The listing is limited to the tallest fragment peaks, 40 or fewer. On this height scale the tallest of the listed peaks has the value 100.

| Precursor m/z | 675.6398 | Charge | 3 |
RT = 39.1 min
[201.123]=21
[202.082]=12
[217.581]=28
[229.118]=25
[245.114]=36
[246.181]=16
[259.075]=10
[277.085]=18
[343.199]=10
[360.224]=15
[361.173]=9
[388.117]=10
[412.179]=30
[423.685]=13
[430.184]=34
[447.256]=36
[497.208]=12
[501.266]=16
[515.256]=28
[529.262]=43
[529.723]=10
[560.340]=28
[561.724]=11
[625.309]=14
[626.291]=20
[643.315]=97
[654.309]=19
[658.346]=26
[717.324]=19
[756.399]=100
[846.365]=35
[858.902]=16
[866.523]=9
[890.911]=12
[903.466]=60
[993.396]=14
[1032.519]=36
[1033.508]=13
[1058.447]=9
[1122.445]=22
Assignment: KPM(+15.99)SQEEM(+15.99)EFIQRGGPE [99%]
PTMs: oxidation on M3 and oxidation on M8
Formula: C84H133N23O31S2
Calculated mass: 2023.8979 Da
Precursor error: -0.2 ppm
Bond coverage: 8 of 16
Explained peaks: 245.114 (y(2)), 259.075 (int EM(+15.99)-H2O), 277.085 (int EM(+15.99)), 423.685 (b(7)++), 497.208 (b(8)++), 515.256 (y(5)), 561.724 (b(9)++), 625.309 (y(6)-H2O), 626.291 (y(6)-NH3), 643.315 (y(6)), 654.309 (precursor-CH4SO+++), 717.324 (b(6)), 756.399 (y(7)), 846.365 (b(7)), 890.911 (b(15)++), 903.466 (y(8)), 993.396 (b(8)), 1032.519 (y(9)), 1058.447 (b(9)-CH4SO), 1122.445 (b(9))

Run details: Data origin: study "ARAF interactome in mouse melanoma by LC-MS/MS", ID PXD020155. The sample was obtained from Mus musculus. Conditions of this sample: strain: NRAS-mutated mouse melanoma cells; material: cultured melanoma cells; medium: HAM F-12 with 10% fetal bovine serum; extract: anti-ARAF immunoprecipitation, on-bead tryptic digest. Proteolytic enzyme: trypsin. Note that the data were acquired on Q Exactive HF-X with HCD fragmentation.